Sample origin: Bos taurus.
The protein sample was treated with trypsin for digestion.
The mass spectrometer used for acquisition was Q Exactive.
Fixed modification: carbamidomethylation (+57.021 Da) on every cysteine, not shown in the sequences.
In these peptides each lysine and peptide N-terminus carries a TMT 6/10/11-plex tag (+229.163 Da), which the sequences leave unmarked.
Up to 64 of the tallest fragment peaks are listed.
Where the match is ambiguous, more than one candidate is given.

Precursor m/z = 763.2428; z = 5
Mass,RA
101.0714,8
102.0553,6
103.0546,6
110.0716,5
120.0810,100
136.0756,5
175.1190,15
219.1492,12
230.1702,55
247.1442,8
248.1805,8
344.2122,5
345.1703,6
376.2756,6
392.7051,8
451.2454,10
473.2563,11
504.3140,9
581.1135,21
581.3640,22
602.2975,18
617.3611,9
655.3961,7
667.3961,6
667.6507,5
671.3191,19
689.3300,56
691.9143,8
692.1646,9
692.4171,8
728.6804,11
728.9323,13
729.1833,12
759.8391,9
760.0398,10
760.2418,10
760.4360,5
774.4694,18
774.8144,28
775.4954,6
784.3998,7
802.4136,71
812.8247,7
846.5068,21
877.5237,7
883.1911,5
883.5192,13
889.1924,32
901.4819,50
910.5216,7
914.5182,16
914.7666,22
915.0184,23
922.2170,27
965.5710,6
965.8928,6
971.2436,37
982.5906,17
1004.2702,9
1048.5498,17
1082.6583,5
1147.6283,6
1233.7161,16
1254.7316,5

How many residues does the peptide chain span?
24 amino acid residues.

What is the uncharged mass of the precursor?
The neutral mass is 3811.178 Da, from (m/z − 1.00728) × 5.

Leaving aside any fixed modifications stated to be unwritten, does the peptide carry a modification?
No, none.

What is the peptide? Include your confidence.
NEESLVFVQTDKPIYKPEQTVKFR, probability 99%

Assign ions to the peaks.
y1 175.12
y6++ 504.31
y8 1233.72
y8++ 617.36
y10++ 877.52
y12++ 982.59
y12+++ 655.40
y14+++ 812.82
y15+++ 846.51
y16+++ 889.19
y17+++ 922.22
y18+++ 971.24
y19+++ 1004.27
b1 344.21
b2 473.26
b3 602.30
b4 689.33
b5 802.41
b6 901.48
b7 1048.55
b8 1147.63
b4-H2O 671.32
b5-H2O 784.40
parent-NH3^5 759.84
int VF-CO 219.15
int VF 247.14
imm(Q) 101.07
imm(E) 102.06
imm(F) 120.08
imm(Y) 136.08
cleaved tag 230.17
parent-NH3^5 M+1 760.04
parent-NH3^5 M+2 760.24
parent-NH3^5 M+3 760.44

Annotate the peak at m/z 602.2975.
What appears at m/z 602.2975 is b3, namely the first 3 residues (NEE), charge 1+.